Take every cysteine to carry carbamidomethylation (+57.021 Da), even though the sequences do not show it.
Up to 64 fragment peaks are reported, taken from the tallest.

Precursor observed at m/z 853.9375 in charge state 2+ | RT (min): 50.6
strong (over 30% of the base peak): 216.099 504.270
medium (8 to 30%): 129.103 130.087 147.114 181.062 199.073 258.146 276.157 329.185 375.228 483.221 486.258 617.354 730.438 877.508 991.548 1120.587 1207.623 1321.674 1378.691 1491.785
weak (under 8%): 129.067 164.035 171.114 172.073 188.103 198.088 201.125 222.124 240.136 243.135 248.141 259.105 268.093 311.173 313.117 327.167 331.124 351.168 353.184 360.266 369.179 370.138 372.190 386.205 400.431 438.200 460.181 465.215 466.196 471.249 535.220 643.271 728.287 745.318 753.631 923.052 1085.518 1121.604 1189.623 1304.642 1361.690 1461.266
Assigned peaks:
147.114: y1
276.157: y2
375.228: y3
504.270: y4
617.354: y5
730.438: y6
877.508: y7
991.548: y8
1120.587: y9
1207.623: y10
1321.674: y11
1378.691: y12
1491.785: y13
216.099: b2
329.185: b3
386.205: b4
129.103: y1-H2O
130.087: y1-NH3
258.146: y2-H2O
486.258: y4-H2O
1189.623: y10-H2O
1304.642: y11-NH3
198.088: b2-H2O
199.073: b2-NH3
311.173: b3-H2O
369.179: b4-NH3
483.221: b5-NH3
188.103: a2
171.114: int(LG)
172.073: int(GN)
243.135: int(LE)
259.105: int(GNS)
313.117: int(NSE-H2O)
331.124: int(NSE)
372.190: int(LGNS)
471.249: int(LEVE)
First choice: SQLGNSENFLLEVEK [99%]
PTMs: none; Calculated monoisotopic mass: 1705.8523 Da; Share of listed intensity explained: 82%; Protein's organism: Homo sapiens; Neutral mass: 1705.860 Da

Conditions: The analysed material came from Homo sapiens. Frag. method: HCD.